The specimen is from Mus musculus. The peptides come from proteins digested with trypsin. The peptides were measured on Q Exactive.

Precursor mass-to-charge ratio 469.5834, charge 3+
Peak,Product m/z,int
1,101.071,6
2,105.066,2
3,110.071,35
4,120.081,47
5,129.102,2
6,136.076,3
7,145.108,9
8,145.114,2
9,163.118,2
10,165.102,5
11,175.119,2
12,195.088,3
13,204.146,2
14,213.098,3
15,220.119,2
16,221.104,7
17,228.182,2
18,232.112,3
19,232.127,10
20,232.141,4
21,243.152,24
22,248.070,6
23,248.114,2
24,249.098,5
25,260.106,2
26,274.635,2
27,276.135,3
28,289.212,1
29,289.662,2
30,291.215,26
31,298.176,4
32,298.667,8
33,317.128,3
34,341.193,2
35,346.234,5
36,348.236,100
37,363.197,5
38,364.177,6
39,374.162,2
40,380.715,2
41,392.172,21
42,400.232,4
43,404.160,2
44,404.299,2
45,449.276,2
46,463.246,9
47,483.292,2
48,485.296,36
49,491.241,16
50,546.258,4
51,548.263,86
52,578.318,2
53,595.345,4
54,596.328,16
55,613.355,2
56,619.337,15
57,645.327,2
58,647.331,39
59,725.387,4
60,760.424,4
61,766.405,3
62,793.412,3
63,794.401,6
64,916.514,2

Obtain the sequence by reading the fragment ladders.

Precursor (3+) at m/z 469.5834: neutral mass 1405.728 Da.

y-ion series, C-terminus onward, starting at 19.018 (water plus a proton):
y1 291.215: +272.197 = K(+144.10)
y2 348.236: +57.021 = G
y3 485.296: +137.060 = H
y4 613.355: +128.059 = Q
y5 760.424: +147.069 = F
y? 916.514: +156.090 = possibly R, or G + V (order not shown)
Last y -> MH+ (whole peptide): 490.22 = possibly C(+57.02) + W, after taking off the terminal +144.10 (order not shown)

b series (read from the N-terminus; start 1.007, a proton):
b1 232.141: +231.134 = S with the terminal +144.10
b2 392.172: +160.031 = C(+57.02)
b3 491.241: +99.069 = V
b4 548.263: +57.022 = G
b5 647.331: +99.068 = V
b6 794.401: +147.070 = F

matched_peptide = [iTRAQ4plex]-SC[Carbamidomethyl]VGVFQHGK[iTRAQ4plex]; calculated_mass = 1405.738 Da.

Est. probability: 90%
Fragment assignments:
291.215: y1
348.236: y2
485.296: y3
243.152: y3++
613.355: y4
760.424: y5
380.715: y5++
916.514: y7
232.141: b1
392.172: b2
491.241: b3
548.263: b4
647.331: b5
794.401: b6
595.345: y4-H2O
596.328: y4-NH3
298.667: y4-NH3++
374.162: b2-H2O
204.146: a1
364.177: a2
463.246: a3
619.337: a5
766.405: a6
195.088: internal HG
232.112: internal C[Carbamidomethyl]V-CO
260.106: internal C[Carbamidomethyl]V
276.135: internal FQ
317.128: internal C[Carbamidomethyl]VG
101.071: Imm-Q
110.071: Imm-H
120.081: Imm-F
145.108: intact tag